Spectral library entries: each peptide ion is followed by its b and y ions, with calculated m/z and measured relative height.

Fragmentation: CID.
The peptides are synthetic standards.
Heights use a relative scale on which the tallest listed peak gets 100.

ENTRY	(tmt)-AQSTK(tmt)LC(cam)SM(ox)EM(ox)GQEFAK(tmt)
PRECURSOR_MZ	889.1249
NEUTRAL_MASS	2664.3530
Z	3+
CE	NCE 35
peak,m/e,Relative intensity,label
1,376.276,3,y1
2,447.313,3,y2
3,487.805,2,b5++
4,544.347,3,b6++
5,594.381,4,y3
6,624.363,3,b7++
7,667.879,1,b8++
8,723.424,4,y4
9,741.396,2,b9++
10,805.918,6,b10++
11,846.386,100,y12++
12,851.482,1,y5
13,879.435,3,b11++
14,907.946,1,b12++
15,908.504,4,y6
16,971.975,2,b13++
17,1036.497,4,b14++
18,1055.539,2,y7
19,1087.688,1,b6
20,1110.031,1,b15++
21,1145.550,2,b16++
22,1183.084,1,y16++
23,1184.582,1,y8
24,1247.718,1,b7
//

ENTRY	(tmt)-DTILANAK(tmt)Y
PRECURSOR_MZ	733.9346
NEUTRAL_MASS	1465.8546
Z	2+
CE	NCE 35
peak,m/e,Relative intensity,label
1,345.197,24,b1
2,446.245,21,b2
3,454.774,2,y6++
4,539.339,16,y2
5,559.329,38,b3
6,561.840,5,y8++
7,610.376,20,y3
8,643.398,100,b8++
9,672.413,47,b4
10,724.419,95,y4
11,743.450,19,b5
12,795.456,51,y5
13,857.493,14,b6
14,908.540,46,y6
15,928.530,15,b7
16,1021.624,18,y7
17,1122.672,29,y8
//

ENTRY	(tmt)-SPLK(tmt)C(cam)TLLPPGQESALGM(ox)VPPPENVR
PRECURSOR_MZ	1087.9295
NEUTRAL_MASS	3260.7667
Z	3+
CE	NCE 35
peak,m/e,Relative intensity,label
1,388.230,1,y3
2,522.817,2,b5++
3,573.341,8,b6++
4,614.326,2,y5
5,629.883,15,b7++
6,686.425,58,b8++
7,711.378,8,y6
8,734.952,4,b9++
9,808.431,86,y7
10,811.989,3,b11++
11,820.409,2,y15++
12,848.920,2,y16++
13,876.018,2,b12++
14,884.597,4,b4
15,907.500,6,y8
16,940.539,5,b13++
17,945.973,42,y18++
18,984.055,11,b14++
19,1002.515,5,y19++
20,1019.574,19,b15++
21,1044.628,5,b5
22,1054.535,14,y9
23,1076.116,4,b16++
24,1104.627,4,b17++
25,1109.580,1,y21++
26,1111.556,9,y10
27,1145.675,4,b6
28,1178.144,23,b18++
29,1224.641,4,y11
30,1227.679,100,b19++
31,1258.759,7,b7
32,1276.205,2,b20++
33,1295.678,2,y12
34,1324.731,1,b21++
35,1368.225,1,y23++
36,1371.843,68,b8
37,1373.258,41,b22++
38,1382.710,4,y13
39,1437.779,2,b23++
40,1473.293,3,y25++
41,1494.801,2,b24++
42,1511.752,4,y14
43,1544.335,4,b25++
44,1696.832,2,y16
45,1793.885,5,y17
46,1890.938,16,y18
//

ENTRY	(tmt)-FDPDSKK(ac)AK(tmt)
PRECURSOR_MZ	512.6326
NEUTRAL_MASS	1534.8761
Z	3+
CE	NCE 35
peak,m/e,Relative intensity,label
1,309.213,8,y3++
2,373.260,7,y4++
3,376.276,29,y1
4,377.239,7,b1
5,416.776,55,y5++
6,447.313,32,y2
7,460.240,9,b6++
8,474.290,4,y6++
9,492.266,100,b2
10,522.816,66,y7++
11,545.293,11,b7++
12,580.811,9,b8++
13,589.318,4,b3
14,617.418,21,y3
15,704.345,45,b4
16,745.513,1,y4
17,791.377,5,b5
18,919.472,4,b6
//

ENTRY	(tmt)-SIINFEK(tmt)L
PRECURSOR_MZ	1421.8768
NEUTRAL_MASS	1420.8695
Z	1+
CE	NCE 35
peak,m/e,Relative intensity,label
1,430.286,4,b2
2,489.360,15,y2
3,543.370,8,b3
4,618.402,8,y3
5,657.413,14,b4
6,765.471,13,y4
7,804.482,16,b5
8,879.514,27,y5
9,933.524,34,b6
10,992.598,20,y6
11,1105.682,13,y7
12,1290.782,100,b7
//

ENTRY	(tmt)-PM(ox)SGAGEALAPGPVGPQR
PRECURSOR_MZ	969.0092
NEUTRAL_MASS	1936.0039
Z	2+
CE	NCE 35
peak,m/e,Relative intensity,label
1,807.447,100,y8
2,875.413,17,b7
3,878.484,50,y9
4,991.568,17,y10
5,1059.534,33,b9
6,1062.605,33,y11
7,1130.571,67,b10
8,1248.670,17,y13
//

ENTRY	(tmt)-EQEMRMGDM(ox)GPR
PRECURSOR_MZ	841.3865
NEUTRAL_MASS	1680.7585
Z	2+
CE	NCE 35
peak,m/e,Relative intensity,label
1,329.193,2,y3
2,359.213,4,b1
3,476.229,31,y4
4,487.271,2,b2
5,591.255,2,y5
6,603.776,6,b8++
7,616.314,8,b3
8,662.284,13,y11++
9,677.294,1,b9++
10,747.354,3,b4
11,754.331,4,b11++
12,779.317,18,y7
13,903.456,2,b5
14,1034.496,1,b6
15,1066.459,3,y9
16,1091.517,1,b7
17,1206.544,100,b8
18,1323.560,3,y11
19,1507.654,1,b11
//

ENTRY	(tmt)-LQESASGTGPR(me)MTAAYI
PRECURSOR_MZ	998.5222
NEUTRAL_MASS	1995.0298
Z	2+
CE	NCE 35
peak,m/e,Relative intensity,label
1,295.165,1,y2
2,343.254,15,b1
3,471.313,19,b2
4,538.287,1,y5
5,600.355,35,b3
6,655.332,4,y13++
7,664.362,7,b11++
8,669.328,3,y6
9,687.387,16,b4
10,698.848,2,y14++
11,729.882,11,b12++
12,758.425,28,b5
13,763.369,2,y15++
14,780.406,19,b13++
15,815.925,34,b14++
16,827.399,6,y16++
17,839.444,3,y7
18,845.457,19,b6
19,851.443,77,b15++
20,902.478,13,b7
21,932.975,100,b16++
22,936.497,11,y8
23,993.519,2,y9
24,1003.526,7,b8
25,1060.547,16,b9
26,1094.566,6,y10
27,1151.588,17,y11
28,1157.600,3,b10
29,1238.620,25,y12
30,1309.657,13,y13
31,1396.689,37,y14
32,1525.732,15,y15
33,1653.790,21,y16
//

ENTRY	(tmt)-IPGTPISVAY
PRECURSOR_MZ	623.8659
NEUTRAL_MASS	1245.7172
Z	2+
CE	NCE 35
peak,m/e,Relative intensity,label
1,253.118,40,y2
2,343.254,100,b1
3,439.219,60,y4
4,440.307,10,b2
5,598.376,40,b4
6,649.356,30,y6
7,808.513,20,b6
8,895.545,10,b7
9,904.477,90,y9
10,994.613,70,b8
//

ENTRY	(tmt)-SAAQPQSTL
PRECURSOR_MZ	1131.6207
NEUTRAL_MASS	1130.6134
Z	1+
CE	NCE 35
peak,m/e,Relative intensity,label
1,317.202,1,b1
2,388.239,9,b2
3,459.276,19,b3
4,545.293,9,y5
5,587.335,100,b4
6,673.352,2,y6
7,684.388,2,b5
8,812.446,18,b6
9,815.426,1,y8
10,899.478,20,b7
11,1000.526,29,b8
//

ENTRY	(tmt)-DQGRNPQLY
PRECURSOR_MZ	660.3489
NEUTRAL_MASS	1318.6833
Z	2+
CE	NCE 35
peak,m/e,Relative intensity,label
1,295.165,3,y2
2,343.693,11,b4++
3,345.197,49,b1
4,395.714,1,y6++
5,400.714,20,b5++
6,424.225,1,y7++
7,449.241,4,b6++
8,473.256,10,b2
9,488.254,9,y8++
10,513.270,100,b7++
11,520.277,14,y4
12,530.277,9,b3
13,569.812,85,b8++
14,634.320,24,y5
15,686.378,10,b4
16,790.421,5,y6
17,800.421,17,b5
18,847.442,10,y7
19,897.474,1,b6
20,975.501,49,y8
21,1025.533,6,b7
22,1138.617,3,b8
//